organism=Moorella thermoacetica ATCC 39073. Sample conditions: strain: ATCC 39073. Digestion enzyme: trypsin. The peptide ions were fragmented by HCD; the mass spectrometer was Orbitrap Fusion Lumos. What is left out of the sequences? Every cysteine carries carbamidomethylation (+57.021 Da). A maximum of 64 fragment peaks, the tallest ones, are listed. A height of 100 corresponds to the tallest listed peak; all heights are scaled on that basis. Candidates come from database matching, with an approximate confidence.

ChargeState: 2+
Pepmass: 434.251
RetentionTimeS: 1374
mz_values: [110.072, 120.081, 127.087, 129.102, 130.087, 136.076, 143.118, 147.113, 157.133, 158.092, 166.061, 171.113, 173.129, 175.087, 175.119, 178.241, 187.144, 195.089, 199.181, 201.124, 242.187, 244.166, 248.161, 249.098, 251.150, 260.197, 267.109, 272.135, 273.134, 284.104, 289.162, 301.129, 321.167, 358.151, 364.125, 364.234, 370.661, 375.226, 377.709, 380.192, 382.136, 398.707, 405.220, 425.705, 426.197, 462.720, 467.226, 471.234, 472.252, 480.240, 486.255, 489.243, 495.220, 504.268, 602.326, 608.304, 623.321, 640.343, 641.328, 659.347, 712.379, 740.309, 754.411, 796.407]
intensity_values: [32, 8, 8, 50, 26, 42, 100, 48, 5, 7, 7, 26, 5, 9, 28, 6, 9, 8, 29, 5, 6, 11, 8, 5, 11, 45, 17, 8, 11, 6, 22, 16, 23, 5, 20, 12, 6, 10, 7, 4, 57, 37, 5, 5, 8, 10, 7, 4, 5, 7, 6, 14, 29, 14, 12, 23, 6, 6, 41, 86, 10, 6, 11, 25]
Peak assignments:
147.113: y1
260.197: y2
375.226: y3
504.268: y4
641.328: y5
321.167: y5 2+
754.411: y6
377.709: y6 2+
364.234: b3
608.304: b5
129.102: y1-H2O
130.087: y1-NH3
242.187: y2-H2O
486.255: y4-H2O
623.321: y5-H2O
199.181: a2
364.125: HED-H2O internal
380.192: LHE internal
382.136: HED internal
495.220: LHED internal
110.072: imm. H
Hits: {"LLHEDLK": "99%"}
Elemental formula: C39H66N10O12 | Calculated monoisotopic mass: 866.4862 Da | Intensity explained: 44% | Cleavages seen: 6 of 6 | Source protein: Small ribosomal subunit protein uS3 (rpsC, Q2RFQ3) | Residues: 31-37 | Protein's organism: Moorella thermoacetica | Measured neutral mass: 866.487 Da | Cleavage: one end was not made by the enzyme | Residues the ladder does not order: none